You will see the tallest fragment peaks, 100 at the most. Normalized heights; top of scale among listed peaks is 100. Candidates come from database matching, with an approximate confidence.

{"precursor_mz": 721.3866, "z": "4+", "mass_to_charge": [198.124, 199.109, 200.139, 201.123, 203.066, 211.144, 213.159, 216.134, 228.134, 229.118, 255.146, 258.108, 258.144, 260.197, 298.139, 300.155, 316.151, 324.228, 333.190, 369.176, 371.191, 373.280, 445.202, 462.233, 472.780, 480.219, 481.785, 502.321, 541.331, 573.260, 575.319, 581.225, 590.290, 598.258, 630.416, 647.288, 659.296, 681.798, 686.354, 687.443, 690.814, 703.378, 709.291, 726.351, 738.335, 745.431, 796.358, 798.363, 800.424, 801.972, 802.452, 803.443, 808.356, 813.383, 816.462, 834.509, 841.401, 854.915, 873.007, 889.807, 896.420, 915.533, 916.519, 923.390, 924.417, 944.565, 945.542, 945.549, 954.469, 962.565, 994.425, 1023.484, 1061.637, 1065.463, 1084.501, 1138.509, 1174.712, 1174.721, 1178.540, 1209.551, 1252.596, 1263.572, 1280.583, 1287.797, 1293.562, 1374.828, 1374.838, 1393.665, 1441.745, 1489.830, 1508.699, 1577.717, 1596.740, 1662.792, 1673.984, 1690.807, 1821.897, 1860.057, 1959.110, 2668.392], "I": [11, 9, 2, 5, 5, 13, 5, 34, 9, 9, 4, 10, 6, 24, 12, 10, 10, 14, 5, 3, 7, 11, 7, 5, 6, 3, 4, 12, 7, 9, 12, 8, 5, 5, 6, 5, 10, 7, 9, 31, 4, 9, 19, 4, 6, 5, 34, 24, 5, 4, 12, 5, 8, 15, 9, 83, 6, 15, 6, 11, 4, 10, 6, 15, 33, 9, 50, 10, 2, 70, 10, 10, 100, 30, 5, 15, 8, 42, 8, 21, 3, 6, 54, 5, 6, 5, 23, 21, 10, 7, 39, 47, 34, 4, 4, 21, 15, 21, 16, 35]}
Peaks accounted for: 260.197 = y2, 373.280 = y3, 502.321 = y4, 630.416 = y5, 687.443 = y6, 834.509 = y7, 962.565 = y8, 481.785 = y8++, 1061.637 = y9, 1174.721 = y10, 1287.797 = y11, 1374.838 = y12, 745.431 = y13++, 801.972 = y14++, 1673.984 = y15, 873.007 = y16++, 1860.057 = y17, 1959.110 = y18, 889.807 = y25+++, 216.134 = b2, 445.202 = b5, 659.296 = b7, 796.358 = b8, 924.417 = b9, 1023.484 = b10, 1138.509 = b11, 1209.551 = b12, 1280.583 = b13, 1393.665 = b14, 1508.699 = b15, 798.363 = b16++, 854.915 = b17++, 1821.897 = b18, 944.565 = y8-H2O, 945.542 = y8-NH3, 472.780 = y8-H2O++, 198.124 = b2-H2O, 199.109 = b2-NH3, 255.146 = b3-H2O, 1263.572 = b13-NH3, 1577.717 = b16-H2O, 1690.807 = b17-H2O, 896.420 = a9, 1252.596 = a13, 200.139 = int. QV-CO, 201.123 = int. SL, 203.066 = int. DS, 213.159 = int. LV, 228.134 = int. QV, 229.118 = int. LD, 258.108 = int. DAA, 258.144 = int. KE, 298.139 = int. LDS-H2O, 300.155 = int. ALD, 316.151 = int. LDS, 333.190 = int. FGK, 371.191 = int. DAAL, 462.233 = int. FGKE, 480.219 = int. VDHQ
Candidate: SKGGDVDHQVDAALDSLLVQFGKEILK
Est. probability: 0.99
Modifications: none | Calculated mass: 2881.5185 Da | Precursor mass error: -0.4 ppm | Explained intensity: 73% | Bond coverage: 21 of 26 | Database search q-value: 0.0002 | Source protein: Transaldolase (BJF96_g5255, A0A444RSW9) | Observed mass: 2881.517 Da

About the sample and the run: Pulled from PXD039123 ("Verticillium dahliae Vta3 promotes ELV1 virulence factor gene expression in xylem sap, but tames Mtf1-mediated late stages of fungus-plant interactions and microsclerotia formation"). Biological source: Verticillium dahliae JR2. The study examines how the transcription factor Vta3 of the tomato wilt fungus Verticillium dahliae controls virulence genes and the regulator Mtf1. For proteomics, GFP-Trap pull-downs from the wild type, a free-GFP strain and a Vta3-GFP strain tested whether Mtf1 co-purifies with Vta3. Conditions of this sample: strain: JR2; material: mycelium; medium: potato dextrose medium; time: 5 days growth; extract: GFP-Trap pull-down eluate. Digestion protease: trypsin. Run on Q Exactive HF. Fragment peaks have been charge-reduced to 1+ wherever their charge could be determined.